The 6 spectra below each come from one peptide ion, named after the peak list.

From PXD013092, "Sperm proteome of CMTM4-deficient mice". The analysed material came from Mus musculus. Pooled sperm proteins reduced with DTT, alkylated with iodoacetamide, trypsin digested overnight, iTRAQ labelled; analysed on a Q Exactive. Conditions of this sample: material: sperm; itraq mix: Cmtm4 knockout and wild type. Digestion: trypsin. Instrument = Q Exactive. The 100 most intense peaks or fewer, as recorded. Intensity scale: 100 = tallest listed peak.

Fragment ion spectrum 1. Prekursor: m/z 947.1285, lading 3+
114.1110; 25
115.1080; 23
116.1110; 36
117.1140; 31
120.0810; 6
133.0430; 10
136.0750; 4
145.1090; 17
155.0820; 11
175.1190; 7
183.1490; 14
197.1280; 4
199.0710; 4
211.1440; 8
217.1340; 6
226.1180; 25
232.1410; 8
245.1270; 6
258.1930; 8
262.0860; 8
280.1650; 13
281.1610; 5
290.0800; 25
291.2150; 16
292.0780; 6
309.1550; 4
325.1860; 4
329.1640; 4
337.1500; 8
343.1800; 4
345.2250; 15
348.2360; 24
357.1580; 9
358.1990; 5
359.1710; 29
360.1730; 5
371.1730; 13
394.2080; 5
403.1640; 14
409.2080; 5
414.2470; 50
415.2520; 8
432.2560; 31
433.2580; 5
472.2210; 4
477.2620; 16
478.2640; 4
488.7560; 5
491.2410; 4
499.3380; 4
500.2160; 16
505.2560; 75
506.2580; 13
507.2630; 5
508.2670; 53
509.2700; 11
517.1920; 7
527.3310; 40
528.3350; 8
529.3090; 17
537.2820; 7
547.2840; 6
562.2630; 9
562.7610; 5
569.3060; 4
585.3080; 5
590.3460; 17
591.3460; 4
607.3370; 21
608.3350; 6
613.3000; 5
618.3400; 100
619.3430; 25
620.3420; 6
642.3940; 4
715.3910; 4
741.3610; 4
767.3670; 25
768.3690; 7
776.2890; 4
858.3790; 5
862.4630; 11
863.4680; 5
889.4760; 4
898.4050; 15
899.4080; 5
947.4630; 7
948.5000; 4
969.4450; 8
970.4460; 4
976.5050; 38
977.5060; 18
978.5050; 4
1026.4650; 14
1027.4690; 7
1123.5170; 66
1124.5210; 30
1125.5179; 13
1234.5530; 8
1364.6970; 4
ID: (+144.10)-SLC(+57.02)IPFNPLC(+57.02)ELQPGAMC(+57.02)VC(+57.02)GK(+144.10)
Match probability: 0.99
Alternatives: -
Molecular formula: C116[13C]6H199N31[15N]2O34S5; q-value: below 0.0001; Observed mass: 2838.364 Da; Residues the ladder does not order: P8-Q13
What each peak is: y1 at 291.2150; y2 at 348.2360; y3 at 508.2670; y4 at 607.3370; y5 at 767.3670; y6 at 898.4050; y7 at 969.4450; y8 at 1026.4650; y9 at 1123.5170; y9^2+ at 562.2630; b1 at 232.1410; b2 at 345.2250; b3 at 505.2560; b4 at 618.3400; b5 at 715.3910; b6 at 862.4630; b7 at 976.5050; y3-NH3 at 491.2410; y10-NH3 at 1234.5530; a3 at 477.2620; a4 at 590.3460; int. PG at 155.0820; int. IP-CO at 183.1490; int. IP at 211.1440; int. PF-CO at 217.1340; int. QP at 226.1180; int. PF at 245.1270; int. C(+57.02)E-CO at 262.0860; int. C(+57.02)E at 290.0800; int. MC(+57.02) at 292.0780; int. NPL at 325.1860; int. PGAM at 357.1580; int. PFN at 359.1710; int. C(+57.02)IP at 371.1730; int. LC(+57.02)E at 403.1640; int. PLC(+57.02)E at 500.2160; int. PGAMC(+57.02) at 517.1920; int. PFNPL at 569.3060; int. PLC(+57.02)EL at 613.3000; int. PLC(+57.02)ELQ at 741.3610; imm F at 120.0810; imm C(cam) at 133.0430; intact tag at 145.1090; tag reporter at 114.1110; tag reporter at 115.1080; tag reporter at 116.1110; tag reporter at 117.1140; int. PFN M+1 at 360.1730; a3 M+1 at 478.2640; b3 M+1 at 506.2580; b3 M+2 at 507.2630; y3 M+1 at 509.2700; y9^2+ M+1 at 562.7610; a4 M+1 at 591.3460; y4 M+1 at 608.3350; b4 M+1 at 619.3430; b4 M+2 at 620.3420; y5 M+1 at 768.3690; b6 M+1 at 863.4680; y6 M+1 at 899.4080; y7 M+1 at 970.4460; b7 M+1 at 977.5060; b7 M+2 at 978.5050; y8 M+1 at 1027.4690; y9 M+1 at 1124.5210; y9 M+2 at 1125.5179

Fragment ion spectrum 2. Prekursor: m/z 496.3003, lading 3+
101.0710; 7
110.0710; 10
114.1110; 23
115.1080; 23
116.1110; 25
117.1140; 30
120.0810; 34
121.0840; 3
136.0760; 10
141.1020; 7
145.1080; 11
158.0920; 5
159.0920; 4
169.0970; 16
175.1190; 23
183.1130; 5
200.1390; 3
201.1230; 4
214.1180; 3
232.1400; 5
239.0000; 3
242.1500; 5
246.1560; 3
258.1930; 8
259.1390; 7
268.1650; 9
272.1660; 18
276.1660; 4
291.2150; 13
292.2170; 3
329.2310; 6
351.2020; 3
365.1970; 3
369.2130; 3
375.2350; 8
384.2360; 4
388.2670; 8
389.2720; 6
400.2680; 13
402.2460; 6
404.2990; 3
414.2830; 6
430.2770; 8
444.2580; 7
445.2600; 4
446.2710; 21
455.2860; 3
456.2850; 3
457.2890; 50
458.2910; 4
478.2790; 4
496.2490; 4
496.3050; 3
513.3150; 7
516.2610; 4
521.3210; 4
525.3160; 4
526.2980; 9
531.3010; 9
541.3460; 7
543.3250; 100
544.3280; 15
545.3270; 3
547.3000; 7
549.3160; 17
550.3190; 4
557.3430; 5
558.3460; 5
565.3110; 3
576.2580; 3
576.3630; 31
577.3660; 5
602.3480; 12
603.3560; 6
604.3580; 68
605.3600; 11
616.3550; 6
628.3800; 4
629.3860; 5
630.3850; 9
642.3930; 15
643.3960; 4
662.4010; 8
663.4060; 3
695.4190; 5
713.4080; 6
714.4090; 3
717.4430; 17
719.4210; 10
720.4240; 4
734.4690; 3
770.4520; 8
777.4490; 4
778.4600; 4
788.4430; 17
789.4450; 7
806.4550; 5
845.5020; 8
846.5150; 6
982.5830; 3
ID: (+144.10)-LAAGFLQVPAVTR
Match probability: 0.99
Alternatives: -
Molecular formula: C66[13C]3H115N18[15N]O17; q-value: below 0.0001; Observed mass: 1485.879 Da; Residues the ladder does not order: none
What each peak is: y1 at 175.1190; y2 at 276.1660; y3 at 375.2350; y4 at 446.2710; y5 at 543.3250; y5^2+ at 272.1660; y6 at 642.3930; y7 at 770.4520; b1 at 258.1930; b2 at 329.2310; b3 at 400.2680; b4 at 457.2890; b5 at 604.3580; b6 at 717.4430; b7 at 845.5020; y1-NH3 at 158.0920; y2-NH3 at 259.1390; y5-H2O at 525.3160; y5-NH3 at 526.2980; a5 at 576.3630; int. PA-CO at 141.1020; int. PA at 169.0970; int. VT-H2O at 183.1130; int. VT at 201.1230; int. LQ at 242.1500; int. VPA at 268.1650; int. PAVT at 369.2130; imm Q at 101.0710; imm F at 120.0810; intact tag at 145.1080; tag reporter at 114.1110; tag reporter at 115.1080; tag reporter at 116.1110; tag reporter at 117.1140; imm F M+1 at 121.0840; b4 M+1 at 458.2910; y5 M+1 at 544.3280; y5 M+2 at 545.3270; a5 M+1 at 577.3660; b5 M+1 at 605.3600; y6 M+1 at 643.3960

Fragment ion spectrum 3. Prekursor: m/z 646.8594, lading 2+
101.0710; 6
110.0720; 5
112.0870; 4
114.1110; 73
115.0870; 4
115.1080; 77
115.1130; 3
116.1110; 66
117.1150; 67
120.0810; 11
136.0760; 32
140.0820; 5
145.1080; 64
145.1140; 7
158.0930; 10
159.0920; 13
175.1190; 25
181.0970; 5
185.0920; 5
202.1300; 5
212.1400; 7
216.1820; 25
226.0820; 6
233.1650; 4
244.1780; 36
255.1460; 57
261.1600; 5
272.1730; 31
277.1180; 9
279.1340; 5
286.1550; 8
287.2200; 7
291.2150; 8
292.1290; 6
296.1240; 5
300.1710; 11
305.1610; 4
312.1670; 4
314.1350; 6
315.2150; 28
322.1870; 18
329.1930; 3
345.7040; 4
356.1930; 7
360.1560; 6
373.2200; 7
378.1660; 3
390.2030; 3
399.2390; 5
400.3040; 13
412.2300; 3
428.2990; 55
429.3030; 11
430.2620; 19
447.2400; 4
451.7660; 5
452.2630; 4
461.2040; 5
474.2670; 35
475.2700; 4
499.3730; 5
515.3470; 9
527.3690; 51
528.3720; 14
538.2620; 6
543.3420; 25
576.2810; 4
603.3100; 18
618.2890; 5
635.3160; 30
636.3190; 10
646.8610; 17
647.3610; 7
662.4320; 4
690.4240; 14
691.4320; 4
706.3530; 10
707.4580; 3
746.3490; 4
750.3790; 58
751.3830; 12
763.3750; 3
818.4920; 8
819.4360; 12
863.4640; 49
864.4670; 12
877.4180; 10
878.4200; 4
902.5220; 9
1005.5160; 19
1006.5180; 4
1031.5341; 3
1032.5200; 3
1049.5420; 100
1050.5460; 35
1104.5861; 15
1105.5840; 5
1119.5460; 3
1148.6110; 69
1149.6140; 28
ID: (+144.10)-VWLFETTPR
Match probability: 0.99
Alternatives: -
Molecular formula: C59[13C]3H93N14[15N]O15; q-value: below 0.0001; Observed mass: 1291.704 Da; Residues the ladder does not order: none
What each peak is: y1 at 175.1190; y2 at 272.1730; y3 at 373.2200; y4 at 474.2670; y5 at 603.3100; y6 at 750.3790; y7 at 863.4640; y8 at 1049.5420; b1 at 244.1780; b2 at 430.2620; b3 at 543.3420; y1-NH3 at 158.0930; y2-NH3 at 255.1460; y3-NH3 at 356.1930; y8-H2O at 1031.5341; y8-NH3 at 1032.5200; a1 at 216.1820; a3 at 515.3470; p^2+ at 646.8610; int. LF-CO at 233.1650; int. LF at 261.1600; int. FE at 277.1180; int. WL at 300.1710; int. FET-H2O at 360.1560; int. FET at 378.1660; int. LFE at 390.2030; int. WLF at 447.2400; int. WLFE at 576.2810; imm R-NH3 at 112.0870; imm F at 120.0810; imm W at 159.0920; intact tag at 145.1080; tag reporter at 114.1110; tag reporter at 115.1080; tag reporter at 115.1130; tag reporter at 116.1110; tag reporter at 117.1150; y4 M+1 at 475.2700; p^2+ M+1 at 647.3610; y6 M+1 at 751.3830; y7 M+1 at 864.4670; y8 M+1 at 1050.5460

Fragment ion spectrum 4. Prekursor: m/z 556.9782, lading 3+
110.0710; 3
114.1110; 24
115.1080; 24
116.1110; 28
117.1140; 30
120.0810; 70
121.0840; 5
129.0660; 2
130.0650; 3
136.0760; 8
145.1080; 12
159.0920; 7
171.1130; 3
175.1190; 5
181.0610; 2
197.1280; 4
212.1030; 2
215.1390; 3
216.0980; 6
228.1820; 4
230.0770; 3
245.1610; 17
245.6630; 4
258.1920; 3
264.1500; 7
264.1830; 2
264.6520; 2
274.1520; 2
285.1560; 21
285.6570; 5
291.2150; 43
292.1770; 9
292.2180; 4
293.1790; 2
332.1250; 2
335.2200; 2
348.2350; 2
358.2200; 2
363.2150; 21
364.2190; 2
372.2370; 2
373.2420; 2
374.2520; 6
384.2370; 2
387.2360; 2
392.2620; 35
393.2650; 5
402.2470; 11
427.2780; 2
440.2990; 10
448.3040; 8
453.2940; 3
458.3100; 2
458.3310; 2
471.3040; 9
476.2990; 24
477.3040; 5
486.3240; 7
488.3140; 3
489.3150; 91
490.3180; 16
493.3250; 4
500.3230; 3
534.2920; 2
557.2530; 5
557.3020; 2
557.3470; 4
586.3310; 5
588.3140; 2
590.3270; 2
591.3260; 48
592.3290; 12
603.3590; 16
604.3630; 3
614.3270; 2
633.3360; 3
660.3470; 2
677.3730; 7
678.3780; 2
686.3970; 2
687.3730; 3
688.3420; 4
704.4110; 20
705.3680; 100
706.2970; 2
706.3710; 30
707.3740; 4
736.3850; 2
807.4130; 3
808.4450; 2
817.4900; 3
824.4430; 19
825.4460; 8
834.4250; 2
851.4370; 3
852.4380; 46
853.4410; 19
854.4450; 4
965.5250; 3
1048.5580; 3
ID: (+144.10)-FAIDNFLTNPTK(+144.10)
Match probability: 0.99
Alternatives: -
Molecular formula: C72[13C]6H121N17[15N]2O21; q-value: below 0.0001; Observed mass: 1667.913 Da; Residues the ladder does not order: none
What each peak is: y1 at 291.2150; y2 at 392.2620; y3 at 489.3150; y3^2+ at 245.1610; y4 at 603.3590; y5 at 704.4110; y6 at 817.4900; b1 at 292.1770; b2 at 363.2150; b3 at 476.2990; b4 at 591.3260; b5 at 705.3680; b6 at 852.4380; b7 at 965.5250; y2-H2O at 374.2520; y3-H2O at 471.3040; y4-NH3 at 586.3310; y5-H2O at 686.3970; y5-NH3 at 687.3730; y9-H2O^2+ at 588.3140; b5-NH3 at 688.3420; b6-H2O at 834.4250; b8-H2O at 1048.5580; a1 at 264.1830; a2 at 335.2200; a3 at 448.3040; a5 at 677.3730; a6 at 824.4430; int. LT-H2O at 197.1280; int. NP at 212.1030; int. LT at 215.1390; int. TN at 216.0980; int. DN at 230.0770; imm F at 120.0810; intact tag at 145.1080; tag reporter at 114.1110; tag reporter at 115.1080; tag reporter at 116.1110; tag reporter at 117.1140; imm F M+1 at 121.0840; y3^2+ M+1 at 245.6630; y1 M+1 at 292.2180; b1 M+1 at 293.1790; b2 M+1 at 364.2190; y2 M+1 at 393.2650; b3 M+1 at 477.3040; y3 M+1 at 490.3180; b4 M+1 at 592.3290; y4 M+1 at 604.3630; a5 M+1 at 678.3780; b5 M+1 at 706.3710; b5 M+2 at 707.3740; a6 M+1 at 825.4460; b6 M+1 at 853.4410; b6 M+2 at 854.4450

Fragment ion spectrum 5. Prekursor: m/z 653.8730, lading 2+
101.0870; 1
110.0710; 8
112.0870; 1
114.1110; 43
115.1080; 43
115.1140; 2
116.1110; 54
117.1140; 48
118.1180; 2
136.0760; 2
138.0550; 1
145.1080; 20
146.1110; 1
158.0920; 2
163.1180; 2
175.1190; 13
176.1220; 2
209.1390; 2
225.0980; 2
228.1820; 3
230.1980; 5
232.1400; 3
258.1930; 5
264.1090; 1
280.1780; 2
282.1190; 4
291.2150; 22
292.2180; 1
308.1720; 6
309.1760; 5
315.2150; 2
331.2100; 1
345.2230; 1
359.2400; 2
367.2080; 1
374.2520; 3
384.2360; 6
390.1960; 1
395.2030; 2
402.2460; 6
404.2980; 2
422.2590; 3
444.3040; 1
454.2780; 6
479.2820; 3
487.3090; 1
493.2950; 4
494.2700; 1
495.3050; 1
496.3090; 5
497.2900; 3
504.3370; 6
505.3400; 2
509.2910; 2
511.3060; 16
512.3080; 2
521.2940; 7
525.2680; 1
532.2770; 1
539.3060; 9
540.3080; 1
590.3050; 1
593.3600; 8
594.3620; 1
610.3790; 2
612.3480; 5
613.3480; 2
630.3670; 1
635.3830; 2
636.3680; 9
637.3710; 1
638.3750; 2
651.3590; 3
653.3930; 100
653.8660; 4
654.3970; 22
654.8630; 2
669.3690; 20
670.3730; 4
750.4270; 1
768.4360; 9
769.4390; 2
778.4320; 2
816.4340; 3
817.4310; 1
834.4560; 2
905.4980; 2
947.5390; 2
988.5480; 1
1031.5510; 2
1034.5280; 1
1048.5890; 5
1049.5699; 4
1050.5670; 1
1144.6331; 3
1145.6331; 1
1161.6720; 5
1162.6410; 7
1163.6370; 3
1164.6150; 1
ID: (+144.10)-LGSHVGTGYK(+144.10)
Match probability: 0.99
Alternatives: -
Molecular formula: C53[13C]6H95N15[15N]2O16; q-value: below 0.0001; Observed mass: 1305.731 Da; Residues the ladder does not order: T7-G8
What each peak is: y1 at 291.2150; y2 at 454.2780; y4 at 612.3480; y5 at 669.3690; y6 at 768.4360; y7 at 905.4980; b1 at 258.1930; b2 at 315.2150; b3 at 402.2460; b4 at 539.3060; b5 at 638.3750; y3-NH3 at 494.2700; y5-H2O at 651.3590; y6-H2O at 750.4270; b3-H2O at 384.2360; b4-H2O at 521.2940; b7-H2O at 778.4320; a1 at 230.1980; a3 at 374.2520; a5 at 610.3790; int. SH at 225.0980; int. GSH-H2O at 264.1090; int. GSH at 282.1190; int. HVGT at 395.2030; imm H at 110.0710; imm Y at 136.0760; intact tag at 145.1080; tag reporter at 114.1110; tag reporter at 115.1080; tag reporter at 115.1140; tag reporter at 116.1110; tag reporter at 117.1140; tag reporter M+1 at 118.1180; intact tag M+1 at 146.1110; y1 M+1 at 292.2180; b4 M+1 at 540.3080; y4 M+1 at 613.3480; y5 M+1 at 670.3730; y6 M+1 at 769.4390

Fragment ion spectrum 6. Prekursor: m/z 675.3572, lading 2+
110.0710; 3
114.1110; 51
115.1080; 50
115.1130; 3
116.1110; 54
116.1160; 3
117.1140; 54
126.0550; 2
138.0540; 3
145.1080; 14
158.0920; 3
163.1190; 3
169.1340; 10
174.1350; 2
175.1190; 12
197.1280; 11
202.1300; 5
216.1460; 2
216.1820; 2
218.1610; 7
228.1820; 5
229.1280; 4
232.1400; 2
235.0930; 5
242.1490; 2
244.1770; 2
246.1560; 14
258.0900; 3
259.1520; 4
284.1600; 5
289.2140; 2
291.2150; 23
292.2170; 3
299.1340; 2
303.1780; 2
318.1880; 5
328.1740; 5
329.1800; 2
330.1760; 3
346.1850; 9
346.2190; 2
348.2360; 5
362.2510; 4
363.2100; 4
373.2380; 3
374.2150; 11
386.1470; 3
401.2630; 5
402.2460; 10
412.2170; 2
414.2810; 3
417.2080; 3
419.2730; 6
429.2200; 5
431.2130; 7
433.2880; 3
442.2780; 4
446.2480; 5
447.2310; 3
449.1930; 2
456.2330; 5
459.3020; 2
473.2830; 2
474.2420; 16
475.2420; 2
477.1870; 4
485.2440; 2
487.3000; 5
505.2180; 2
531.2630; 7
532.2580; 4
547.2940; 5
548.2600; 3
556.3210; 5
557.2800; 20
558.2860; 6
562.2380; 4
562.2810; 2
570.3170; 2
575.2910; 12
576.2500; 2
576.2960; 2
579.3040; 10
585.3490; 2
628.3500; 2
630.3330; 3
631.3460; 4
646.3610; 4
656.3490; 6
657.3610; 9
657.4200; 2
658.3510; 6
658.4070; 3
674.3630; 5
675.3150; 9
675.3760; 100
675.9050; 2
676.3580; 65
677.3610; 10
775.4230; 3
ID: (+144.10)-GGSQTVPC(+57.02)QK(+144.10)
Match probability: 0.99
Alternatives: -
Molecular formula: C50[13C]6H96N16[15N]2O18S; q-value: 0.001; Observed mass: 1348.700 Da; Residues the ladder does not order: V6-P7
What each peak is: y1 at 291.2150; y2 at 419.2730; y3 at 579.3040; y5 at 775.4230; b1 at 202.1300; b2 at 259.1520; b3 at 346.1850; b4 at 474.2420; b5 at 575.2910; y2-H2O at 401.2630; y2-NH3 at 402.2460; y3-NH3 at 562.2810; b3-H2O at 328.1740; b4-H2O at 456.2330; b5-H2O at 557.2800; b6-H2O at 656.3490; a1 at 174.1350; a3 at 318.1880; a4 at 446.2480; a5 at 547.2940; int. QTV at 329.1800; int. PC(+57.02)Q at 386.1470; intact tag at 145.1080; tag reporter at 114.1110; tag reporter at 115.1080; tag reporter at 115.1130; tag reporter at 116.1110; tag reporter at 116.1160; tag reporter at 117.1140; y1 M+1 at 292.2170; b4 M+1 at 475.2420; b5-H2O M+1 at 558.2860; b5 M+1 at 576.2960